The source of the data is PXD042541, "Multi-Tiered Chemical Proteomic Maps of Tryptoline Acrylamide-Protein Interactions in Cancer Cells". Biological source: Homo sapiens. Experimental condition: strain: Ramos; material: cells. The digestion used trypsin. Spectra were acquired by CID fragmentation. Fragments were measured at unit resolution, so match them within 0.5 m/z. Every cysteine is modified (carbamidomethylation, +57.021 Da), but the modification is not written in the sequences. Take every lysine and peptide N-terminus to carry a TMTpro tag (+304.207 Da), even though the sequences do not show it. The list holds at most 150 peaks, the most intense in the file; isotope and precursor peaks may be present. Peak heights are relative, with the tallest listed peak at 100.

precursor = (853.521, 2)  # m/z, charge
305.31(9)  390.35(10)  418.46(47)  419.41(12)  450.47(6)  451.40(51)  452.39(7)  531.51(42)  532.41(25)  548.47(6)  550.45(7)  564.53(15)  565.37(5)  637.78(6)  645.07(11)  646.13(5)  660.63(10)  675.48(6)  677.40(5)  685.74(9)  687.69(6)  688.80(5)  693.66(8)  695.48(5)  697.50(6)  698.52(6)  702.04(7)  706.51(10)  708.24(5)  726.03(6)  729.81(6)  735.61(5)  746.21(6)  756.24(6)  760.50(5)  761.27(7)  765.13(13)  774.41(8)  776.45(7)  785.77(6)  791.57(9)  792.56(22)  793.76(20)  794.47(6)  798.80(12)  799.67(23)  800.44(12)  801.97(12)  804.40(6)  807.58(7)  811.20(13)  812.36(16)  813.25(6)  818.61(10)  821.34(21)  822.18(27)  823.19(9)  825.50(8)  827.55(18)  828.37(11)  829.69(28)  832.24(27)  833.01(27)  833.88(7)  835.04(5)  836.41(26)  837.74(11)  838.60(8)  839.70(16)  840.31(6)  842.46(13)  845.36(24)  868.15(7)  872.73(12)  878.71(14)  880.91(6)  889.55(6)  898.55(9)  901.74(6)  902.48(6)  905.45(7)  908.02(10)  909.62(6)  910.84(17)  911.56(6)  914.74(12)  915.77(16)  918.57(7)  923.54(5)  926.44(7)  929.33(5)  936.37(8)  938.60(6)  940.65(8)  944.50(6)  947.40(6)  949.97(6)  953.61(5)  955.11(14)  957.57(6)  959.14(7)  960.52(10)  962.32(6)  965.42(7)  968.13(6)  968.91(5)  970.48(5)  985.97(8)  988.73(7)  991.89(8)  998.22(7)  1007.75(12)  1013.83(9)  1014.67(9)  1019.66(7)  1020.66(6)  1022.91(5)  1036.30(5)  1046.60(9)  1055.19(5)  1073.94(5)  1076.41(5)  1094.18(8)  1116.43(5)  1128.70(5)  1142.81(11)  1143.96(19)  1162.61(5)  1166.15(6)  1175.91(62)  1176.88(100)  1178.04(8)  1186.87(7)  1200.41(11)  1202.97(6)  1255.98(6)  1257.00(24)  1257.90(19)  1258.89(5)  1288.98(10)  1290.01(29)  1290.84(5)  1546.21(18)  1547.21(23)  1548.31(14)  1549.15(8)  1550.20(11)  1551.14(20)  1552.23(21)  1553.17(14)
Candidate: LLPGNDVEIK
Probability: 99%
Close rivals: none
Chemical formula: C65[13C]14H134N14[15N]4O22
Calculated mass: 1705.0271 Da
Intensity explained: 21%
Measured neutral mass: 1705.027 Da
Order not shown by the fragments: P3-N5
What each peak is: 1175.91 [y8]; 451.40 [y1]; 418.46 [b1]; 531.51 [b2]; 799.67 [b5]; 792.56 [y4]; 564.53 [y2]; 914.74 [b6]; 419.41 [b1 isotope]; 1142.81 [b8]; 645.07 [y9++]; 390.35 [a1]; 1288.98 [y9]; 1013.83 [b7]; 693.66 [y3]; 452.39 [y1 isotope]; 1255.98 [b9]; 565.37 [y2 isotope]